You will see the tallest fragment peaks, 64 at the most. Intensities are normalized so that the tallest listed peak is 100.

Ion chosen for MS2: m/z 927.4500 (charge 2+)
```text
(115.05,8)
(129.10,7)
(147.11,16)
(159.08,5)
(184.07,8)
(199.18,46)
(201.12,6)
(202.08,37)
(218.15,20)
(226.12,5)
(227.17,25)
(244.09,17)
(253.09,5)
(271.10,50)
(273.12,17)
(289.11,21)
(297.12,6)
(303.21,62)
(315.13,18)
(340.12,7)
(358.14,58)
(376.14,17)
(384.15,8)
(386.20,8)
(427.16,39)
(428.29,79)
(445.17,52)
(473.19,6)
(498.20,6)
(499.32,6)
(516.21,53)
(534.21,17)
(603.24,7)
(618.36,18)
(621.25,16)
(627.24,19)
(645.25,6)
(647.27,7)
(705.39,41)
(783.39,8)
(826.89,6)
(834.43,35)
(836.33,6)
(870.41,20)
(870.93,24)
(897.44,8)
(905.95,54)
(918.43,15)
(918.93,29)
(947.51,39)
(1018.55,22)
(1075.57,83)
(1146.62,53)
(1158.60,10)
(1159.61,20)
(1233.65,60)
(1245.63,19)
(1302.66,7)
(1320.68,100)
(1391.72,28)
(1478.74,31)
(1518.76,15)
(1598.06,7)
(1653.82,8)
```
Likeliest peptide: [Carbamyl]-ASSSSASSAGALESSLDRK (prob. 99%)
PTMs: carbamylation on the N-terminus
Mass error: +5.0 ppm
Explained intensity: 67%
Bonds covered: 16 of 18
Protein match: Regulation of nuclear pre-mRNA domain-containing protein 2 (RPRD2, Q5VT52)
Species: Homo sapiens
Peak annotations:
b1	115.05
y1-H2O	129.10
y1	147.11
SA internal	159.08
b2-H2O	184.07
SL internal	201.12
b2	202.08
b3-H2O	271.10
b3	289.11
y2	303.21
b4-H2O	358.14
b4	376.14
b5-H2O	445.17
b6-H2O	516.21
b6	534.21
b7-H2O	603.24
y5	618.36
b7	621.25
y6	705.39
y16²⁺	783.39
y7	834.43
b10	836.33
y18²⁺	870.41
precursor-H2O²⁺	918.43
precursor-NH3²⁺	918.93
y8	947.51
y9	1018.55
y10	1075.57
y11	1146.62
y12	1233.65
y13-H2O	1302.66
y13	1320.68
y14	1391.72
y15	1478.74

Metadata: Source species: Homo sapiens. Recorded for this sample: strain: HEK293T; material: cells; method: Q Exactive, data-dependent MS/MS. The protease used was trypsin. How were the ions fragmented? By HCD.